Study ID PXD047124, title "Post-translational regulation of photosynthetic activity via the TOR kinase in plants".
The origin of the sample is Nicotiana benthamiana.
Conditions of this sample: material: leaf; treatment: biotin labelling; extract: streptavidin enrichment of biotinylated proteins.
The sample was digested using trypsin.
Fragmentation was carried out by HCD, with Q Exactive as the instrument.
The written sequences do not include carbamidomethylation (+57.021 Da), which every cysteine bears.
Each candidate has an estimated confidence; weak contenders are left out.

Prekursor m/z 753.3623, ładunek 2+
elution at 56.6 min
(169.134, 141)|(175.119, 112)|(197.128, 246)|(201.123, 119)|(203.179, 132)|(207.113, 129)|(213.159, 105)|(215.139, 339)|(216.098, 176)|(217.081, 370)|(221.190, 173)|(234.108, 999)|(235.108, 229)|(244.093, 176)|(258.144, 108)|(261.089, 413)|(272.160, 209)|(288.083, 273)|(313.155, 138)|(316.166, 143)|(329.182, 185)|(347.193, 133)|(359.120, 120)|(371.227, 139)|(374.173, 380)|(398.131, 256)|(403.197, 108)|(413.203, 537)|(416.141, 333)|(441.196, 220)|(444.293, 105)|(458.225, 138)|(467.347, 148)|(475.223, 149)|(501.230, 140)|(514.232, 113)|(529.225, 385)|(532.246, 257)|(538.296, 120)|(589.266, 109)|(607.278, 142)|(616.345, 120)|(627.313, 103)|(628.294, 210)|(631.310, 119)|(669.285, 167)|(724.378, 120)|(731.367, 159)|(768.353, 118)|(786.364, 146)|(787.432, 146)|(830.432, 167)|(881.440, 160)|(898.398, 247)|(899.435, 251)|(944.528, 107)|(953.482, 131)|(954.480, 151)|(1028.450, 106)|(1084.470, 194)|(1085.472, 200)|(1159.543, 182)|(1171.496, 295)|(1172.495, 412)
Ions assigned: 216.098 -> a3, 217.081 -> y2-NH3, 234.108 -> y2, 244.093 -> b3, 258.144 -> internal-VSA, 272.160 -> internal-SAI, 288.083 -> internal-DGD, 329.182 -> y3-H2O, 347.193 -> y3, 359.120 -> internal-ADGD, 371.227 -> internal-IVSA, 374.173 -> internal-IME, 398.131 -> b5-H2O, 416.141 -> b5, 458.225 -> y4-H2O, 475.223 -> internal-MELT, 501.230 -> a6, 529.225 -> b6, 589.266 -> y5-H2O, 607.278 -> y5, 628.294 -> b7, 768.353 -> b9-H2O, 786.364 -> b9, 881.440 -> b10-H2O
Suggested sequence: GADGDIVSAIMELTN
Assignment confidence: very strong
Precursor mass error: +1.4 ppm; Intensity explained: 43%; Bond coverage: 8 of 14; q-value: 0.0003; Precursor neutral mass: 1504.710 Da; Order taken from the database: G1-D3, G4-D5, S8-A9, M11-E12, T14-N15